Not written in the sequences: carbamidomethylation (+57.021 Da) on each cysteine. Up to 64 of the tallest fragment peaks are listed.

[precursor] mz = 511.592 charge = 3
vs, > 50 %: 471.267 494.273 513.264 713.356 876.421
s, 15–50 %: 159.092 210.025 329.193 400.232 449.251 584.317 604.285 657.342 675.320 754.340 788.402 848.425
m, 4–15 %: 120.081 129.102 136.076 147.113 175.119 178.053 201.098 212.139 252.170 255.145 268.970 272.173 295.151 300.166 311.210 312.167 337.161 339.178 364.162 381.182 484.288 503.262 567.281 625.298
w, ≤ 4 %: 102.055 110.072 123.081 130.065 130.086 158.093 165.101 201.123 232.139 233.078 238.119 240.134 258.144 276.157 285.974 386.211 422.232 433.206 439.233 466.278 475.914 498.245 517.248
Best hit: AAGRLDEYWAAPGR (very high)
Molecular formula: C68H101N21O20 | Calculated mass: 1531.7532 Da | Share of listed intensity explained: 46% | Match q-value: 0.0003 | Protein: Uncharacterized protein (CHLRE_03g164700v5, A0A2K3DWN5) | Residues: 302-315 | Organism: Chlamydomonas reinhardtii
Identified fragments: 102.055 imm E | 136.076 imm Y | 158.093 y1-NH3 | 159.092 imm W | 165.101 y3^2 | 175.119 y1 | 232.139 y2 | 240.134 internal AAP | 312.167 y3-NH3 | 329.193 y3 | 339.178 b4-NH3 | 400.232 y4 | 471.267 y5 | 567.281 b10^2 | 584.317 b6 | 657.342 y6 | 713.356 b7 | 848.425 a8 | 876.421 b8

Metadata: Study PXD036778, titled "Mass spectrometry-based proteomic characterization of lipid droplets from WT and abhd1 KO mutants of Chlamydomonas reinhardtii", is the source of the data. The sample was sourced from Chlamydomonas reinhardtii. Conditions of this sample: material: isolated lipid droplets; treatment: nitrogen starvation; genotype: abhd1-2 knockout. enzyme=trypsin. Source instrument: Q Exactive HF.